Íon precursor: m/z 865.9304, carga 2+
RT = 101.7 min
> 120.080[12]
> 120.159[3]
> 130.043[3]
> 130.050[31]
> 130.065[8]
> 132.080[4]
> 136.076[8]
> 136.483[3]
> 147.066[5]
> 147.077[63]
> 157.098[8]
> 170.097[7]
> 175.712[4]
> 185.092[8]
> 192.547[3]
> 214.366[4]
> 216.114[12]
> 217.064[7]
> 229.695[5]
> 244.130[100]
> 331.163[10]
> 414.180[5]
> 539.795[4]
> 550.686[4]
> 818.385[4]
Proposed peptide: FEHFSGLLNNQLSPQ
ID confidence: 90%
Molecular formula: C78H115N21O24 | Calculated monoisotopic mass: 1729.8424 Da | Intensity explained: 74% | Protein match: Lysyl oxidase homolog 2 (LOXL2, Q9Y4K0) | Protein positions: 760-774 | Organism: Homo sapiens
Ion assignments: 244.13 y2, 147.08 y1, 130.05 y1-17, 120.08 immonium F, 331.16 y3, 157.10 internal SP-28, 185.09 internal SP, 414.18 b3, 818.39 b7

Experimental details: The sample derives from Homo sapiens. The sample: strain: A549; time: 48 h; medium: DMEM + 10% FBS 24 h, then serum-free DMEM 24 h. Proteins were proteolysed with trypsin. Recorded with HCD fragmentation (instrument: Q Exactive).